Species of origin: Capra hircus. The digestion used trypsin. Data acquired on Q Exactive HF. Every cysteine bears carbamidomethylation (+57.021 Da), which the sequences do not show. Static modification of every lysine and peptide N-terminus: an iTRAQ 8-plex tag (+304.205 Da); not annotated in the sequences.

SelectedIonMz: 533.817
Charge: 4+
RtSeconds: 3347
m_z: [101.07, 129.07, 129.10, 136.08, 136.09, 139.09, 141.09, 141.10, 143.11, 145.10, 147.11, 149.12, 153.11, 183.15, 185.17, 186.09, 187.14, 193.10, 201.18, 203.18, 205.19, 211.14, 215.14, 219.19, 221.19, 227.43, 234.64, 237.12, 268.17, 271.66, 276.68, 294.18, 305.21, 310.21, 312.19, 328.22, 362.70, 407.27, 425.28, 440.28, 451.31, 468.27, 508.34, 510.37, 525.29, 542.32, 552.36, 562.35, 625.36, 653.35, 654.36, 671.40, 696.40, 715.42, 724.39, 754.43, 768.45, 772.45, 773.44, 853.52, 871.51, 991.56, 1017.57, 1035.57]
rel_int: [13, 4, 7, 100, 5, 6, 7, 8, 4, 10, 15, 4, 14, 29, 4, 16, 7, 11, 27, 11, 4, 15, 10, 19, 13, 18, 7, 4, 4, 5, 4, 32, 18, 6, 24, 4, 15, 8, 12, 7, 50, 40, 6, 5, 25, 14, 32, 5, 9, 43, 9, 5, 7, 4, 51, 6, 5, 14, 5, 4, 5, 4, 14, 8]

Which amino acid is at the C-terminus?
That is lysine (K).

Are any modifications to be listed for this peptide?
No modifications to list.

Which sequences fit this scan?
  YGQAPLTLLVGYTK, 99%

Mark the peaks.
y(1) = 451.31; y(2) = 552.36; y(2)²⁺ = 276.68; y(3) = 715.42; y(5) = 871.51; b(1) = 468.27; b(2) = 525.29; b(3) = 653.35; b(4) = 724.39; b(7) = 1035.57; y(4)-H2O = 754.43; a(1) = 440.28; a(3) = 625.36; a(4) = 696.40; PL-CO internal = 183.15; GQ internal = 186.09; PL internal = 211.14; PLT-H2O internal = 294.18; PLT internal = 312.19; Q immonium = 101.07; Y immonium = 136.08; intact tag = 305.21